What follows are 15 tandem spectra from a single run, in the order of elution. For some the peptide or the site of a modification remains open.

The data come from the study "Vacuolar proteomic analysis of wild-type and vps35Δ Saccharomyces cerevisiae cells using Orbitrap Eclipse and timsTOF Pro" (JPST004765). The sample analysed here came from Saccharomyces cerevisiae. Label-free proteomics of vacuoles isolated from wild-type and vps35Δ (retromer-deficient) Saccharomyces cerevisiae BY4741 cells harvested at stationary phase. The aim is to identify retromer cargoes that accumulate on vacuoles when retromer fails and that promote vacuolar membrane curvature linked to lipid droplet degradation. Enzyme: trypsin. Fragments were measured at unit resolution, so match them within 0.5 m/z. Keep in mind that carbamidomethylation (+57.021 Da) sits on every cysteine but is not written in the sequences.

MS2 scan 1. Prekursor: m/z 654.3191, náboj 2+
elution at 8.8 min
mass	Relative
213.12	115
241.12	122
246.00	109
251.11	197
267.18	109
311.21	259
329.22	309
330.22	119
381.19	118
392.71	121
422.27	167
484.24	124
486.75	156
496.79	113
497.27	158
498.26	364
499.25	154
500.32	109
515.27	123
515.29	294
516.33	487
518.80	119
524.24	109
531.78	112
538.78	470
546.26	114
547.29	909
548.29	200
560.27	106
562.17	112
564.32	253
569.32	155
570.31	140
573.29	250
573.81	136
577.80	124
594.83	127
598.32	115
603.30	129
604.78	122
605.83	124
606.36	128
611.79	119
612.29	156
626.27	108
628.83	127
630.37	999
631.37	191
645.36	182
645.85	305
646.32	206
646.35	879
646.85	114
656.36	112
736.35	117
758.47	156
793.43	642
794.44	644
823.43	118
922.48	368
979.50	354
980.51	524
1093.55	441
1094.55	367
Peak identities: y(5) 516.33, y(6) 630.37, y(7) 793.43, y(8) 922.48, y(9) 979.50, y(10) 1093.55, y(10)²⁺ 547.29, b(3) 329.22, b(5) 515.29, b(3)-H2O 311.21, b(5)-H2O 497.27, b(5)-NH3 or y(5)-H2O 498.26, precursor-H2O²⁺ 645.36, y(6) 13C 631.37, y(10) 13C 1094.55
Peptide: TINGEYNGNVAR
Confidence: secure, 99%
Other contenders: n/a

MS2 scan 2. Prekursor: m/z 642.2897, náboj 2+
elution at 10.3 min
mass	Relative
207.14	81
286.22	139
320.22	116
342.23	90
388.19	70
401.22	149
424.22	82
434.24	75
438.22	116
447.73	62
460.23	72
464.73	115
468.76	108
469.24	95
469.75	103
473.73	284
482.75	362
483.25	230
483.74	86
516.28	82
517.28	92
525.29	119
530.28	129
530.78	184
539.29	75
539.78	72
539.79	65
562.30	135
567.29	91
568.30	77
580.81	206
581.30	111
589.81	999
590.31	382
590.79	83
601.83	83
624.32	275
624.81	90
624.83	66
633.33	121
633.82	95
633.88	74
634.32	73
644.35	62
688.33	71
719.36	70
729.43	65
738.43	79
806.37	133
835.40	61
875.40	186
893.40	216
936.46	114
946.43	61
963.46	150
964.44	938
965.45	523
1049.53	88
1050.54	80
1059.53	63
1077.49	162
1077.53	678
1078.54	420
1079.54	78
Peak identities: y(2) 207.14, y(3) 320.22, b(4) 562.30, b(6) 806.37, b(7) 893.40, b(8) 964.44, b(8)²⁺ 482.75, b(9) 1077.53, b(9)²⁺ 539.29, b(10)²⁺ 589.81, y(5)-H2O 460.23, b(3)-H2O 388.19, b(7)-H2O 875.40, b(8)-H2O 946.43, b(9)-H2O 1059.53, a(8) 936.46, a(9) 1049.53, precursor-H2O²⁺ 633.33, b(8) 13C 965.45, b(9) 13C 1078.54
Peptide: EFEREDSAITS
Confidence: secure, 99%
Other contenders: n/a

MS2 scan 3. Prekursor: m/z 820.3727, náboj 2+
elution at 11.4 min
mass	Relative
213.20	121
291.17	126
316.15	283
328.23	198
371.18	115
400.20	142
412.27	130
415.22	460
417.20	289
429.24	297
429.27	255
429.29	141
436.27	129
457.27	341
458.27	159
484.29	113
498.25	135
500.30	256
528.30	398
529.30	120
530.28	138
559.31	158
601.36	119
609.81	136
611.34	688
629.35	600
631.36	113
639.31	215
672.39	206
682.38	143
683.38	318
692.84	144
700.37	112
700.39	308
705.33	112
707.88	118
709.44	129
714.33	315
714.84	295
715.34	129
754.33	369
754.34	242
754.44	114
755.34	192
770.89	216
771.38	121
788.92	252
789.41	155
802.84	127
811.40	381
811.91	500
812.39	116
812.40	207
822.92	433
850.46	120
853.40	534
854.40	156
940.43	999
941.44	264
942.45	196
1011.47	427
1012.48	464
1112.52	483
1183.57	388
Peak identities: y(5) 639.31, y(6) 754.33, y(7) 853.40, y(8) 940.43, y(9) 1011.47, y(10) 1112.52, y(11) 1183.57, y(13)²⁺ 714.33, y(14)²⁺ 770.89, b(2) 213.20, b(3) 328.23, b(4) 457.27, b(5) 528.30, b(6) 629.35, b(7) 700.39, b(6)-H2O 611.34, b(7)-H2O 682.38, a(4) 429.24, a(5) 500.30, a(6) 601.36, a(7) 672.39, precursor-H2O²⁺ 811.40, b(5) 13C 529.30, y(7) 13C 854.40, y(8) 13C 941.44
Peptide: VLDEATASVDM[Oxidation]ETDK
Confidence: secure, 99%
Other contenders: n/a

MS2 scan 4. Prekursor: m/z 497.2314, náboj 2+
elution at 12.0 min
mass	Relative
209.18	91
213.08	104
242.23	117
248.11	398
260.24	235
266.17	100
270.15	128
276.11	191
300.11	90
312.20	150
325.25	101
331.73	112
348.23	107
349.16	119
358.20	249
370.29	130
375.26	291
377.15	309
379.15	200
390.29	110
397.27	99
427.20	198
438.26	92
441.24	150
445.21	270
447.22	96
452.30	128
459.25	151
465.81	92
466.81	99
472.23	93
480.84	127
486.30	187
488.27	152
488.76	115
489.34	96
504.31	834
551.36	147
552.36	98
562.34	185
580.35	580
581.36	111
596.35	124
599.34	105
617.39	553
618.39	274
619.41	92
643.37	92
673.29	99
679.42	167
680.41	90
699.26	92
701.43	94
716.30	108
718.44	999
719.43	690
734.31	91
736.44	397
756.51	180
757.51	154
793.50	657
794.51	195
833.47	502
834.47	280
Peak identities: y(2) 260.24, y(3) 375.26, y(4) 504.31, y(5) 617.39, y(6) 718.44, y(7) 833.47, b(2) 276.11, b(3) 377.15, b(6) 734.31, y(2)-H2O 242.23, y(3)-NH3 358.20, y(4)-H2O 486.30, y(5)-H2O 599.34, y(6)-NH3 701.43, b(4)-H2O 472.23, b(6)-H2O 716.30, a(2) 248.11, a(3) 349.16, precursor-H2O²⁺ 488.27, y(5) 13C 618.39, y(7) 13C 834.47
Peptide: CDTLEDLK
Confidence: secure, 99%
Other contenders: n/a

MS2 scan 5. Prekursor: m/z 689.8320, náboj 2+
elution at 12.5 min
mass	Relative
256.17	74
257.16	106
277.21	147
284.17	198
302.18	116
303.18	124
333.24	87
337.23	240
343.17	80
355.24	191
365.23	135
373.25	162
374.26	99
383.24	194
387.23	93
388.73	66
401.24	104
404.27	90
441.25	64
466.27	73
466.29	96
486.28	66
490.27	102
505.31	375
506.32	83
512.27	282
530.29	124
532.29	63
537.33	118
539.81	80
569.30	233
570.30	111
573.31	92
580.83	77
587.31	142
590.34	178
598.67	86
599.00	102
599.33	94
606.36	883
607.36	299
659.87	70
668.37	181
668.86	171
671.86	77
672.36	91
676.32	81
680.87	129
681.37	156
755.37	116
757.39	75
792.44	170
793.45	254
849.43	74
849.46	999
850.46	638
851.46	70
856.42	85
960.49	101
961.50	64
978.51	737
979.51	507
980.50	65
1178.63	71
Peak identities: y(3) 404.27, y(4) 505.31, y(5) 606.36, y(6) 792.44, y(7) 849.46, y(8) 978.51, y(10) 1178.63, b(3) 302.18, b(4) 401.24, b(5) 530.29, b(6) 587.31, y(3)-NH3 387.23, y(8)-H2O 960.49, y(10)-H2O²⁺ 580.83, b(3)-H2O 284.17, b(4)-H2O 383.24, b(5)-H2O 512.27, b(6)-H2O 569.30, b(7)-H2O 755.37, b(8)-H2O 856.42, a(4) 373.25, precursor-H2O²⁺ 680.87, y(4) 13C 506.32, b(6)-H2O 13C 570.30, y(5) 13C 607.36, y(7) 13C 850.46, y(8) 13C 979.51
Peptide: EATVEGWTTQTR
Confidence: secure, 99%
Other contenders: n/a

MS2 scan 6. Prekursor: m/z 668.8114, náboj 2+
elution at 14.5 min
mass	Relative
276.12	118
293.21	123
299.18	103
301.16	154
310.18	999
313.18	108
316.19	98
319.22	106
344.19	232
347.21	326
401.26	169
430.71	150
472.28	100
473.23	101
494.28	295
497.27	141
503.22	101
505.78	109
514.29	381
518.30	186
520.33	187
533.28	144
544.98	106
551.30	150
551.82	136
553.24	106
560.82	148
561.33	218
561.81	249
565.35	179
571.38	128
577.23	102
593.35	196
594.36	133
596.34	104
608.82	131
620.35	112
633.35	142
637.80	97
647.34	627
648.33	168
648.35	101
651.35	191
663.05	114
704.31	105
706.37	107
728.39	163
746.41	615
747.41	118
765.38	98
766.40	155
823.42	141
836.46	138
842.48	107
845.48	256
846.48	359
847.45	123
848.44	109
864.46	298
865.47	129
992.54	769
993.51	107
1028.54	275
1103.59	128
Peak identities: y(2) 310.18, y(3) 473.23, y(6) 823.42, y(8) 993.51, y(9)²⁺ 561.81, b(3) 344.19, b(4) 401.26, b(5) 514.29, b(7) 765.38, b(8) 864.46, b(8)-H2O 846.48, a(3) 316.19, y(8)²⁺ or b(5)-NH3 497.27, b(8) 13C 865.47
Peptide: DVEGLNHVYYQ
Confidence: secure, 98%
Other contenders: n/a

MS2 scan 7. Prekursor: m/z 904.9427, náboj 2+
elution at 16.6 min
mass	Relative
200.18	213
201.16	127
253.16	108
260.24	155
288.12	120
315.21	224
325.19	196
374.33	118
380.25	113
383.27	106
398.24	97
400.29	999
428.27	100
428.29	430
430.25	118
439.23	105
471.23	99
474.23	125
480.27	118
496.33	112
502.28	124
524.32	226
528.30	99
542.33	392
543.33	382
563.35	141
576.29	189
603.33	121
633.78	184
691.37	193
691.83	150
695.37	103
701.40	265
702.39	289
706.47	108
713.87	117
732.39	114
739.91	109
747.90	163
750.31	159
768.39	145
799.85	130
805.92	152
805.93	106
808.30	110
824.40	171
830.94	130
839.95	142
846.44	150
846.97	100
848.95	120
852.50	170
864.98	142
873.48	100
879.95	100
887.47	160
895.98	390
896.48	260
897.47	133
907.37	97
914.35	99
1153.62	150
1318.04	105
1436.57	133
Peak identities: y(2) 260.24, y(6) 706.47, y(10) 1153.62, y(12)²⁺ 691.37, y(13)²⁺ 747.90, b(2) 201.16, b(3) 315.21, b(4) 428.29, b(5) 542.33, b(13) 1436.57, y(4)-H2O 502.28, b(5)-H2O 524.32, b(7)-H2O 695.37, a(4) 400.29, precursor-H2O²⁺ 895.98
Peptide: LSNINNGDQM[Oxidation]Q[Deamidated]GFLIK
Confidence: outside chance, 10%
Other contenders: LSNINNGDQ[Deamidated]M[Oxidation]QGFLIK [outside chance, 10%]; LSNINN[Deamidated]GDQM[Oxidation]QGFLIK [outside chance, 5%]; another sequence or form [favoured, 75%]

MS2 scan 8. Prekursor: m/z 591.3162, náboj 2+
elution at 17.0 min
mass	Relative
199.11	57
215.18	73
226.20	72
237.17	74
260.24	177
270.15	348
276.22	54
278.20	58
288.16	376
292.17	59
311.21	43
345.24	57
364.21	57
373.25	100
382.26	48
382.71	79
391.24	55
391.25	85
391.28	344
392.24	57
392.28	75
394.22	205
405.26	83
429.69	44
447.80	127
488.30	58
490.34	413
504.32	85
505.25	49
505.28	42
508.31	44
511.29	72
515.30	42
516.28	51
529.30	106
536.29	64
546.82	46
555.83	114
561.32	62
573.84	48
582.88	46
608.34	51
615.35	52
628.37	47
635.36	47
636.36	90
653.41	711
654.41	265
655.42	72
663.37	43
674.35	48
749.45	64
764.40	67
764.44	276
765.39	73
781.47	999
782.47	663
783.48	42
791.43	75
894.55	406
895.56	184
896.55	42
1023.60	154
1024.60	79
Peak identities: y(2) 260.24, y(3) 391.28, y(4) 490.34, y(5) 653.41, y(6) 781.47, y(7) 894.55, y(7)²⁺ 447.80, y(8) 1023.60, y(9)²⁺ 555.83, b(3) 288.16, b(5) 529.30, b(7) 791.43, y(5)-H2O 635.36, y(5)-NH3 636.36, y(6)-NH3 764.44, b(3)-H2O 270.15, b(5)-H2O 511.29, b(6)-H2O 674.35, a(4) or y(3)-H2O 373.25, y(3) 13C 392.24, y(5) 13C 654.41, y(6)-NH3 13C 765.39, y(7) 13C 895.56, y(8) 13C 1024.60
Peptide: ASEIQYVMLK
Confidence: secure, 99%
Other contenders: n/a

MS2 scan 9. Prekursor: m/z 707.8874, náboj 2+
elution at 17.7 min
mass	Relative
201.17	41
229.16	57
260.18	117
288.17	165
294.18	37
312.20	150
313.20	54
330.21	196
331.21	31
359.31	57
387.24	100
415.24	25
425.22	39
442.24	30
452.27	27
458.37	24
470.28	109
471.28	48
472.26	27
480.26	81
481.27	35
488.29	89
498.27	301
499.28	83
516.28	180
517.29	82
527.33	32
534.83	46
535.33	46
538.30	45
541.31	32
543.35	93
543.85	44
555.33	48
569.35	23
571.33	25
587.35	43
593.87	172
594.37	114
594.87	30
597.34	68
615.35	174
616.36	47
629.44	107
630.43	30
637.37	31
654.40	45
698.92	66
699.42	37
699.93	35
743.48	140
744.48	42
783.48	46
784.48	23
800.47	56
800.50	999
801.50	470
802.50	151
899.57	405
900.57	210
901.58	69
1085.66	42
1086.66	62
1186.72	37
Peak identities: y(3) 359.31, y(4) 458.37, y(6) 629.44, y(7) 743.48, y(8) 800.50, y(9) 899.57, y(10) 1085.66, y(10)²⁺ 543.35, y(11) 1186.72, y(11)²⁺ 593.87, b(3) 330.21, b(4) 516.28, b(5) 615.35, y(5)-NH3 555.33, y(8)-NH3 783.48, b(3)-H2O 312.20, b(4)-H2O 498.27, b(5)-H2O 597.34, b(6)-H2O 654.40, a(2) 201.17, a(4) 488.29, a(5) 587.35, precursor-H2O²⁺ 698.92, b(4)-H2O 13C 499.28, b(4) 13C 517.29, b(5) 13C 616.36, y(6) 13C 630.43, y(7) 13C 744.48, y(8)-NH3 13C 784.48, y(8) 13C 801.50, y(9) 13C 900.57
Peptide: EVTWVGNGNVLVK
Confidence: secure, 99%
Other contenders: n/a

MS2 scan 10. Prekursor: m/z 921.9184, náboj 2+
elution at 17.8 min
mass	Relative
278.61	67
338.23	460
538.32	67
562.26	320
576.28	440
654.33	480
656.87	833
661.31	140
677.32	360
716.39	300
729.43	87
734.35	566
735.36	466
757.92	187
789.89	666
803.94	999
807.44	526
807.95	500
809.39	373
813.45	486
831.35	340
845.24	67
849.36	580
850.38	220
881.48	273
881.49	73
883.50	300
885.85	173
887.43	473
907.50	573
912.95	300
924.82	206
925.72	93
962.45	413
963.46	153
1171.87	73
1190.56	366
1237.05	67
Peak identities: y(2) 338.23, y(7) 881.48, b(5) 576.28, b(6) 677.32, b(7) 734.35, b(8) 849.36, b(9) 962.45, b(11) 1190.56, b(7)-H2O 716.39, b(8)-H2O 831.35, precursor-H2O²⁺ 912.95, b(8) 13C 850.38, b(9) 13C 963.46
Peptide: PFSDETGDIIDSEVYR
Confidence: favoured, 65%
Other contenders: another sequence or form [outside chance, 35%]

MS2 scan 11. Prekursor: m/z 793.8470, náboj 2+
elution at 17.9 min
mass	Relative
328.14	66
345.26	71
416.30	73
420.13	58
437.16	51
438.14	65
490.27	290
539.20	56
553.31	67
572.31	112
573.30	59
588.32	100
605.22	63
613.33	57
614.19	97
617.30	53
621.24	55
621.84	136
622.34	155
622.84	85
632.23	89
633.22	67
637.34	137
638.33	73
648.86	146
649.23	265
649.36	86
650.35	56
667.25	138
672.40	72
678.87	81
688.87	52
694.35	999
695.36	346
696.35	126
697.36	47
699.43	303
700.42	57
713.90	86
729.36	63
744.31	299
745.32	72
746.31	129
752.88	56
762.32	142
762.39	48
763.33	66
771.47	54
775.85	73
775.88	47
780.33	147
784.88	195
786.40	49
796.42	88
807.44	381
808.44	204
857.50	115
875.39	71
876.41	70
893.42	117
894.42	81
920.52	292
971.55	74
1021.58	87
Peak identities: y(4) 490.27, y(5) 637.34, y(6) 694.35, y(7) 807.44, y(8) 920.52, y(9) 1021.58, y(12)²⁺ 729.36, b(3) 437.16, b(5) 667.25, b(6) 780.33, b(7) 893.42, b(5)-H2O 649.23, b(6)-H2O 762.32, b(7)-H2O 875.39, precursor-H2O²⁺ 784.88, y(5) 13C 638.33, y(6) 13C 695.36, y(7) 13C 808.44, b(7) 13C 894.42
Peptide: ECM[Oxidation]Q[Deamidated]TLLGFEADR
Confidence: probable, 95%
Other contenders: n/a

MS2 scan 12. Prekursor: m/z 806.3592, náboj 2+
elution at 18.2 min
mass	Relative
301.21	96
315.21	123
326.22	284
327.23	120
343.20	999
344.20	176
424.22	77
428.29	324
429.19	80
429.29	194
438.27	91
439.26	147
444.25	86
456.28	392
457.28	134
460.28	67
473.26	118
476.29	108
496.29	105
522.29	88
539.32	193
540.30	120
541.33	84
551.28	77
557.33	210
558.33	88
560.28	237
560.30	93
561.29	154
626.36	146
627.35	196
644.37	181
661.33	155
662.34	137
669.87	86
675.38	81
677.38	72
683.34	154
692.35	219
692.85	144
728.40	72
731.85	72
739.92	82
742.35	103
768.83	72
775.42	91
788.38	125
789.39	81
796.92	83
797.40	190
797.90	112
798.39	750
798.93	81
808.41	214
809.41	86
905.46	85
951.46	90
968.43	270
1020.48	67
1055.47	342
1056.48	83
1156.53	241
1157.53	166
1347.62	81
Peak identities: y(3) 326.22, y(4) 473.26, y(5) 560.28, y(6) 661.33, y(7) 808.41, y(8) 968.43, y(9) 1055.47, y(10) 1156.53, y(12)²⁺ 692.35, b(3) 343.20, b(4) 456.28, b(5) 557.33, b(6) 644.37, b(8) 951.46, b(4)-H2O 438.27, b(4)-NH3 439.26, b(5)-H2O 539.32, b(6)-H2O 626.36, b(6)-NH3 627.35, b(13)-H2O²⁺ 731.85, a(3) 315.21, a(4) 428.29, precursor-H2O²⁺ 797.40, b(4) 13C 457.28, b(5) 13C 558.33, y(7) 13C 809.41, y(9) 13C 1056.48, y(10) 13C 1157.53
Peptide: LDNLTSCFTSM[Oxidation]HGL
Confidence: secure, 99%
Other contenders: n/a

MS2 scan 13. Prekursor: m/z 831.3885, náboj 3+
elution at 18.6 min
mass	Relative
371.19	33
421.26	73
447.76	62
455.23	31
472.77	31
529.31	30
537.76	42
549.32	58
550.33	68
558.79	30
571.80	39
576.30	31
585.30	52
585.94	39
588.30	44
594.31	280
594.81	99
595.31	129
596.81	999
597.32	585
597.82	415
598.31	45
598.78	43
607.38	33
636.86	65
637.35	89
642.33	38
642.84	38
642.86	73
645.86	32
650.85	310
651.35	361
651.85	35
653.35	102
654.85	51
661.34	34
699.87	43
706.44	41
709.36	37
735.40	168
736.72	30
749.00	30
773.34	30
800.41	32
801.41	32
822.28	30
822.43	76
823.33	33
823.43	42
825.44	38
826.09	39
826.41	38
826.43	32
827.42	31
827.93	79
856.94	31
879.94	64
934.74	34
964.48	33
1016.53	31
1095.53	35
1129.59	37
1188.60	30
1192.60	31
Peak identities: y(3) 421.26, y(4) 549.32, y(5) 735.40, y(6) 822.43, y(9) 1095.53, y(10) 1192.60, y(10)²⁺ 596.81, y(11)²⁺ 653.35, y(17)²⁺ 1016.53, b(7) 661.34, b(11)²⁺ 594.31, b(12)²⁺ 650.85, b(15)²⁺ 800.41, y(6) 13C 823.33
Peptide: SQASSAEHEFLIPDSASWQM[Oxidation]VR
Confidence: secure, 99%
Other contenders: n/a

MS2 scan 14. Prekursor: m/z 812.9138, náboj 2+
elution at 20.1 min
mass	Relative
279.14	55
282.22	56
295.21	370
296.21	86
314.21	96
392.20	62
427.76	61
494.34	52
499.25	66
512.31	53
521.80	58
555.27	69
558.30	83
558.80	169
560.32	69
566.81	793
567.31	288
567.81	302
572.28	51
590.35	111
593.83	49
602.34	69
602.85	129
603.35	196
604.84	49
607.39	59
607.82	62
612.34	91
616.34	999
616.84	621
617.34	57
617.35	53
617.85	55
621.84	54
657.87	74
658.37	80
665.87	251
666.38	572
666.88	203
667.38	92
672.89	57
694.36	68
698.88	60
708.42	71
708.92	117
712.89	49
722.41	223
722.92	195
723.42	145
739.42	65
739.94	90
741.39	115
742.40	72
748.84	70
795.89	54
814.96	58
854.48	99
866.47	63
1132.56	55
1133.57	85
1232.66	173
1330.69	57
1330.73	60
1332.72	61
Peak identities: y(2) 295.21, b(7) 741.39, b(8) 854.48, b(10) 1132.56, b(10)²⁺ 566.81, b(11)²⁺ 616.34, b(12) 1330.73, b(12)²⁺ 665.87, b(13)²⁺ 722.41, y(5)-H2O 590.35, y(7)-H2O 866.47, b(7) 13C 742.40
Peptide: NKPNSEALYDVVIY
Confidence: favoured, 70%
Other contenders: another sequence or form [outside chance, 30%]

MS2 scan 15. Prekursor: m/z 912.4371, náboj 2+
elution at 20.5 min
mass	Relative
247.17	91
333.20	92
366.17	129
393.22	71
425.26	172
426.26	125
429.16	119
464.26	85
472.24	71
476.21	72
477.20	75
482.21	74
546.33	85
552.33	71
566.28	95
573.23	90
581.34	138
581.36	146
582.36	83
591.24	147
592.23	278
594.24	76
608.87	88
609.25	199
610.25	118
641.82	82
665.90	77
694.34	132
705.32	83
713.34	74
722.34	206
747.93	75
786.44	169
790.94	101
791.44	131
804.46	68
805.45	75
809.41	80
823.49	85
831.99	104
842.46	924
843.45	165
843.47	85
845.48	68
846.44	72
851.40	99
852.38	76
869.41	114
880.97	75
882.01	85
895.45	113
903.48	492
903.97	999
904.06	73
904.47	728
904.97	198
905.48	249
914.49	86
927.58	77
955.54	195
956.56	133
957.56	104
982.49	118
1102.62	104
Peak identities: y(4) 425.26, y(5) 581.36, y(8) 842.46, y(9) 955.54, y(10) 1102.62, y(12)²⁺ 665.90, y(14)²⁺ 790.94, b(5) 609.25, b(6) 722.34, b(7) 869.41, b(8) 982.49, b(4)-H2O 476.21, b(4)-NH3 477.20, b(5)-H2O 591.24, b(5)-NH3 592.23, b(6)-NH3 705.32, b(7)-H2O 851.40, a(6) 694.34, precursor-H2O²⁺ 903.48, y(8) 13C 843.45, y(9) 13C 956.56
Peptide: QDSYDLFLGGFRPHTA
Confidence: secure, 99%
Other contenders: n/a